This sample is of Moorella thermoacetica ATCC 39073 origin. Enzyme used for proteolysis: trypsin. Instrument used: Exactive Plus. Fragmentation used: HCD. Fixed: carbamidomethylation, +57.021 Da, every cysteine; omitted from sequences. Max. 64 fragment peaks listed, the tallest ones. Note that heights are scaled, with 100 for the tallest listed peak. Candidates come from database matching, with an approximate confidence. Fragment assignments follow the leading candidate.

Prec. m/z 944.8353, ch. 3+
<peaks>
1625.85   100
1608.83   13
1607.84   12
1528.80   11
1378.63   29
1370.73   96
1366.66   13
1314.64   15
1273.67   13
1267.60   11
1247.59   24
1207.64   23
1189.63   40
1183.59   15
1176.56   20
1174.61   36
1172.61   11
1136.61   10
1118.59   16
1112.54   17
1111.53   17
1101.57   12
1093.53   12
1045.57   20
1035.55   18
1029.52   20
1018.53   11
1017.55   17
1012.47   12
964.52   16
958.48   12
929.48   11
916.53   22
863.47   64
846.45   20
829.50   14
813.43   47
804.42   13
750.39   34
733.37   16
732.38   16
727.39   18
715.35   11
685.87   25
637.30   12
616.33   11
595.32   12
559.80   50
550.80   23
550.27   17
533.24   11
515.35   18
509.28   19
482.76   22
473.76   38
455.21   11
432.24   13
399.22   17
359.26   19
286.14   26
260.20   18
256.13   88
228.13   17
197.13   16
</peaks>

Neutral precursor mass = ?
2831.484 Da, i.e. (m/z − 1.00728) × 3.

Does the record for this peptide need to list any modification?
None to report.

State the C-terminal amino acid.
K (lysine).

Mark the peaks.
260.20 [y_2 +IK] | 359.26 [y_3 +V] | 515.35 [y_5 +GV] | 829.50 [y_7 +WQ] | 916.53 [y_8 +S] | 1045.57 [y_9 +E] | 1174.61 [y_10 +E] | 1273.67 [y_11 +V] | 1370.73 [y_12 +P] | 685.87 [y_12(2+)] | 1528.80 [y_14 +GT] | 1625.85 [y_15 +P] | 813.43 [y_15(2+)] | 550.27 [b_5] | 637.30 [b_6 +S] | 750.39 [b_7 +L] | 863.47 [b_8 +L] | 432.24 [b_8(2+)] | 964.52 [b_9 +T] | 482.76 [b_9(2+)] | 1035.55 [b_10 +A] | 1136.61 [b_11 +T] | 1207.64 [b_12 +A] | 727.39 [y_13-H2O(2+)] | 1607.84 [y_15-H2O] | 1608.83 [y_15-NH3] | 804.42 [y_15-H2O(2+)] | 533.24 [b_5-NH3] | 732.38 [b_7-H2O] | 733.37 [b_7-NH3] | 846.45 [b_8-NH3] | 473.76 [b_9-H2O(2+)] | 1017.55 [b_10-H2O] | 1018.53 [b_10-NH3] | 509.28 [b_10-H2O(2+)] | 1118.59 [b_11-H2O] | 559.80 [b_11-H2O(2+)] | 1189.63 [b_12-H2O] | 595.32 [b_12-H2O(2+)] | 197.13 [int(PV)] | 228.13 [int(QV)] | 256.13 [int(PGT)] | 455.21 [int(PVEE)]

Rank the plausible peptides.
QGHQVSLLTATAPGTPVEESWQGVVIK
Certainty: 0.99
Looks chimeric with: AVDLLMAM(+15.99)ANDLGVDTPK, 2+, precursor 945.48. Ions: 286.14 [b_3] | 399.22 [b_4] | 616.33 [y_6] | 958.48 [y_9] | 1029.52 [y_10] | 1176.56 [y_11] | 1247.59 [y_12] | 1378.63 [y_13]